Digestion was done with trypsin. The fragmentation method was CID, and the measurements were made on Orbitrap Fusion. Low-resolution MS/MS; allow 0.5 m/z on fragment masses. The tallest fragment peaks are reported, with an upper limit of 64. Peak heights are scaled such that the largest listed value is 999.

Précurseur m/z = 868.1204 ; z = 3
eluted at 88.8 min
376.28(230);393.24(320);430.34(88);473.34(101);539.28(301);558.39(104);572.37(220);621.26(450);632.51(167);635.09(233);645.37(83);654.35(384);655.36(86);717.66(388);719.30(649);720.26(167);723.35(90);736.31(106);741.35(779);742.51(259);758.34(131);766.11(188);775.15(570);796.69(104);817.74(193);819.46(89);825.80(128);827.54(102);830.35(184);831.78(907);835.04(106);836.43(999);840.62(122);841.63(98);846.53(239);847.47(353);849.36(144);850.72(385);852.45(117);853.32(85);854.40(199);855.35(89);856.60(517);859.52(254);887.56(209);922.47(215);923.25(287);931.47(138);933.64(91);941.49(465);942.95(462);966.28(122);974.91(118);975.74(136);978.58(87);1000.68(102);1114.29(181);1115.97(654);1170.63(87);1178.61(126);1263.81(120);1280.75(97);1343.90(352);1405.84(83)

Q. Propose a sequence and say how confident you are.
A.
1. (+229.16)-ATAVM(+15.99)PDGQFK(+42.01)DISLSDYK(+229.16) | high, 99%

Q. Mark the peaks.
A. y1 (376.28), b3 (473.34), y2 (539.28), b4 (572.37), b10 2+ (632.51), y3 (654.35), y3 isotope (655.36), b11 2+ (717.66), b5 (719.30), b5 isotope (720.26), y4-H2O (723.35), y4 (741.35), y4 isotope (742.51), b12-H2O 2+ (766.11), b12 2+ (775.15), y12-H2O 2+ (827.54), b13 2+ (831.78), y12 2+ (836.43), y5 (854.40), y5 isotope (855.35), b15-H2O 2+ (922.47), b7 or b15 2+ (931.47), y14-H2O 2+ (933.64), y6 (941.49), y14 2+ (942.95), b16 2+ (974.91), b18 2+ (1114.29)

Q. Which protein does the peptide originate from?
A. Peroxiredoxin-1 (PRDX1, Q06830), residues 17 to 35.

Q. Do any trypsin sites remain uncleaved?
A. No missed cleavages.

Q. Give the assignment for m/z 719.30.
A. m/z 719.30 corresponds to b5, i.e. the first 5 residues (ATAVM), charge 1+.